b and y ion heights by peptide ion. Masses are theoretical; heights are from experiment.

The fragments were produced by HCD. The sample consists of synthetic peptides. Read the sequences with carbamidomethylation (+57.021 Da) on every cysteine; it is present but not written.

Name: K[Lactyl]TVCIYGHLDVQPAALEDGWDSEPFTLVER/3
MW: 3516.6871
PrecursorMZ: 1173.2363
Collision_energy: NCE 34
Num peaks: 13
175.119 87 y1+
201.123 14 b3++
304.162 16 y2+
401.239 18 b3+
403.230 20 y3+
861.483 100 y7+
1077.557 44 y9+
1192.584 36 y10+
1221.076 36 b21++
1378.664 24 y11+
1435.685 39 y12+
1550.712 33 y13+
1679.755 24 y14+

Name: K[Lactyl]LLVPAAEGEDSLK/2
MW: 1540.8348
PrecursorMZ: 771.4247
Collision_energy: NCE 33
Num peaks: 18
147.113 9 y1+
260.197 2 y2+
314.207 46 b2+
347.229 3 y3+
427.292 63 b3+
460.222 1 y9++
462.256 3 y4+
508.748 4 y10++
526.360 4 b4+
591.298 1 y5+
648.320 10 y6+
777.362 4 y7+
848.400 8 y8+
919.437 5 y9+
1016.490 100 y10+
1115.558 14 y11+
1228.642 17 y12+
1341.726 1 y13+

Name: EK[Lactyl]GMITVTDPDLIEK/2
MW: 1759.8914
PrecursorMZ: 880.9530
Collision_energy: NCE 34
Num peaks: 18
147.113 12 y1+
276.155 13 y2+
330.166 21 b2+
387.187 50 b3+
389.239 13 y3+
502.324 15 y4+
518.228 13 b4+
617.350 2 y5+
630.295 23 b11++
714.403 100 y6+
743.379 3 b13++
829.430 10 y7+
930.478 27 y8+
932.476 3 b8+
1029.546 12 y9+
1130.594 43 y10+
1243.678 17 y11+
1431.740 11 y13+

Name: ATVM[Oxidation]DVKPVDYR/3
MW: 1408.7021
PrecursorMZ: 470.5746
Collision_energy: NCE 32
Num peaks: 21
173.092 28 b2+
175.119 34 y1+
272.160 11 b3+
325.169 19 y5++
338.182 100 y2+
389.216 6 y6++
419.196 5 b4+
438.751 14 y7++
453.209 31 y3+
496.264 9 y8++
534.223 3 b5+
552.278 10 y4+
569.782 34 y9++
619.316 17 y10++
649.330 69 y5+
669.840 5 y11++
777.425 17 y6+
876.494 4 y7+
957.507 1 b9+
991.521 6 y8+
1138.556 1 y9+

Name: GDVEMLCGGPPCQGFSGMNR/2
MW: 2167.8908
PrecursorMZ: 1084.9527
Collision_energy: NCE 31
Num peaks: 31
173.056 1 b2+
175.119 35 y1+
272.124 48 b3+
289.162 16 y2+
401.167 37 b4+
420.202 12 y3+
477.224 29 y4+
532.207 23 b5+
564.256 40 y5+
577.247 3 y10++
625.774 42 y11++
645.291 26 b6+
654.285 12 y12++
711.324 26 y6+
762.811 4 y14++
768.346 35 y7+
805.322 11 b7+
819.353 15 y15++
862.343 9 b8+
884.873 4 y16++
896.404 12 y8+
919.365 1 b9+
1056.435 10 y9+
1056.442 10 y19++
1153.488 19 y10+
1250.541 84 y11+
1307.562 46 y12+
1364.583 100 y13+
1458.581 2 b14+
1524.614 66 y14+
1637.698 7 y15+

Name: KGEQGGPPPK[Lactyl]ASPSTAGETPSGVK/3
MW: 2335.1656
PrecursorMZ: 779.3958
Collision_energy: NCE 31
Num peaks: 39
147.113 100 y1+
186.124 6 b2+
246.181 3 y2+
303.203 4 y3+
327.664 8 b7++
376.190 15 b8++
390.235 1 y4+
424.717 5 b9++
443.225 7 b4+
487.287 29 y5+
517.262 1 y11++
524.775 10 b10++
557.268 19 b6+
560.293 12 b11++
565.788 21 y12++
588.335 21 y6+
603.809 13 b12++
609.304 13 y13++
654.321 11 b7+
717.378 4 y7+
751.373 22 b8+
774.399 56 y8+
810.405 1 b17++
845.436 28 y9+
848.426 5 b9+
918.971 1 y19++
946.484 28 y10+
947.481 12 y20++
1017.492 1 b21++
1033.516 19 y11+
1048.542 19 b10+
1095.537 1 b23++
1104.543 2 y23++
1119.579 30 b11+
1130.569 56 y12+
1206.611 27 b12+
1217.601 24 y13+
1288.638 17 y14+
1390.696 4 b14+

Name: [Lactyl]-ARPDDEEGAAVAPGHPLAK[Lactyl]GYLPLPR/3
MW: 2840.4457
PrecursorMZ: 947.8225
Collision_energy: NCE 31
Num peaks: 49
144.066 1 b1+
175.119 24 y1+
193.132 1 y3++
272.172 14 y2+
300.167 14 b2+
385.256 1 y3+
443.183 12 b7++
471.694 3 b8++
482.309 27 y4+
507.212 29 b9++
512.246 21 b4+
542.731 7 b10++
592.265 14 b11++
595.393 8 y5+
627.273 24 b5+
627.784 7 b12++
648.887 40 y11++
717.417 27 y12++
745.928 2 y13++
756.316 7 b6+
773.350 38 b15++
794.454 68 y14++
815.477 45 y7+
821.876 1 b16++
829.972 33 y15++
878.418 1 b17++
885.358 14 b7+
913.937 9 b18++
915.025 2 y17++
942.380 5 b8+
1013.417 8 b9+
1013.995 4 b19++
1015.594 17 y8+
1043.576 5 y20++
1084.454 26 b10+
1086.631 23 y9+
1124.037 1 b21++
1165.611 3 y22++
1180.579 4 b22++
1183.523 27 b11+
1199.715 10 y10+
1254.560 97 b12+
1271.651 7 y24++
1296.767 100 y11+
1408.634 18 b14+
1433.826 3 y12+
1490.848 4 y13+
1545.693 15 b15+
1587.901 15 y14+

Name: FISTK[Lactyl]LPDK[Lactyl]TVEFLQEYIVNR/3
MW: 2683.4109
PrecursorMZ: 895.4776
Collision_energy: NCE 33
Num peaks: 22
175.119 22 y1+
261.160 21 b2+
289.162 29 y2+
348.192 12 b3+
388.230 41 y3+
449.239 3 b4+
501.314 28 y4+
649.356 20 b5+
664.378 60 y5+
762.440 27 b6+
793.420 62 y6+
921.479 100 y7+
974.519 4 b8+
1018.539 4 y16++
1034.563 49 y8+
1174.635 4 b9+
1181.631 45 y9+
1275.683 7 b10+
1310.674 51 y10+
1409.742 17 y11+
1503.794 4 b12+
1510.790 8 y12+

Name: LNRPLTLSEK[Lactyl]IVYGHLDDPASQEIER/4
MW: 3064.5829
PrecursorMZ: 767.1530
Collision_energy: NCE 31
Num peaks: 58
175.119 66 y1+
228.134 11 b2+
297.690 5 b5++
304.162 19 y2+
337.677 1 y5++
384.235 26 b3+
404.756 8 b7++
417.246 26 y3+
448.272 13 b8++
465.238 23 y8++
481.288 3 b4+
512.793 5 b9++
522.751 3 y9++
546.288 48 y4+
580.265 1 y10++
594.372 11 b5+
612.851 26 b10++
636.363 6 b16+++
636.807 1 y11++
669.393 3 b11++
674.347 30 y5+
681.344 17 y17+++
695.420 23 b6+
705.336 16 y12++
718.927 2 b12++
733.847 29 y13++
745.399 7 b19+++
753.369 3 y19+++
761.379 100 y6+
808.504 21 b7+
815.379 39 y14++
832.416 15 y7+
864.913 56 y15++
895.536 20 b8+
897.499 3 b15++
921.455 63 y16++
929.469 76 y8+
954.041 2 b16++
964.498 4 b25+++
1011.555 8 b17++
1021.513 15 y17++
1024.579 31 b9+
1044.496 21 y9+
1069.068 97 b18++
1086.034 7 y18++
1117.594 1 b19++
1129.550 23 y19++
1153.113 2 b20++
1159.523 14 y10+
1224.695 36 b10+
1272.607 22 y11+
1337.779 13 b11+
1409.666 4 y12+
1436.847 7 b12+
1466.687 8 y13+
1599.911 5 b13+
1629.750 5 y14+
1728.819 1 y15+

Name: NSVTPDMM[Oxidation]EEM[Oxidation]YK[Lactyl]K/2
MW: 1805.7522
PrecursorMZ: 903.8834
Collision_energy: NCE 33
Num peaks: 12
147.113 34 y1+
202.082 86 b2+
301.151 100 b3+
347.229 22 y2+
402.198 42 b4+
510.292 19 y3+
657.328 12 y4+
703.288 8 y10++
786.370 12 y5+
915.413 8 y6+
1062.448 6 y7+
1405.568 19 y10+